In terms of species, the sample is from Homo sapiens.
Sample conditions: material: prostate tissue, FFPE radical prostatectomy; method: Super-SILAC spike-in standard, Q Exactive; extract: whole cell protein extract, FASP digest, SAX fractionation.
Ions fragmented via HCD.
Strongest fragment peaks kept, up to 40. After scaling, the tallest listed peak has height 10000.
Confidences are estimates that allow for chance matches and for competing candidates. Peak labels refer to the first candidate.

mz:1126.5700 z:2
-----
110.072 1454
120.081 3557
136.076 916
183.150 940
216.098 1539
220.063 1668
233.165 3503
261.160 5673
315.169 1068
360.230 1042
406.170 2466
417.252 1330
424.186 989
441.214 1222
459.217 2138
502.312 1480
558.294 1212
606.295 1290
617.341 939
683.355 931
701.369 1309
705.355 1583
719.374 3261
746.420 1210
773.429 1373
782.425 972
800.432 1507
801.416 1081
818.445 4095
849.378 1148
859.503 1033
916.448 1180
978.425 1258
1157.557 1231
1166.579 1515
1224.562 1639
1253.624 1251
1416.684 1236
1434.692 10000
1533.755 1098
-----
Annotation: y3 +HSY = 406.170 | y7 = 849.378 | y8 +E = 978.425 | y10 +VF = 1224.562 | y12 +PI = 1434.692 | y13 +V = 1533.755 | b2 +IF = 261.160 | b3 +V = 360.230 | b4 +G = 417.252 | b7 +SSQ = 719.374 | b8 +V = 818.445 | y12-H2O = 1416.684 | b7-H2O = 701.369 | b8-H2O = 800.432 | b8-NH3 = 801.416 | a2 = 233.165 | internal SQ = 216.098 | internal SQV = 315.169 | imm. H = 110.072 | imm. F = 120.081 | imm. Y = 136.076
Putative peptide: IFVGSSQVPIVFENTDLHSY (fairly high, 90%)
Modified residues: none; Chemical formula: C104H154N24O32; Calculated mass: 2251.1161 Da; Precursor error: +4.1 ppm; Share of listed intensity explained: 68%; Cleavages seen: 9 of 19; Organism: Homo sapiens; Neutral mass: 2251.125 Da; Order not fixed by the main ion series: I1-F2, S5-Q7, P9-I10, V11-F12, N14-L17, H18-Y20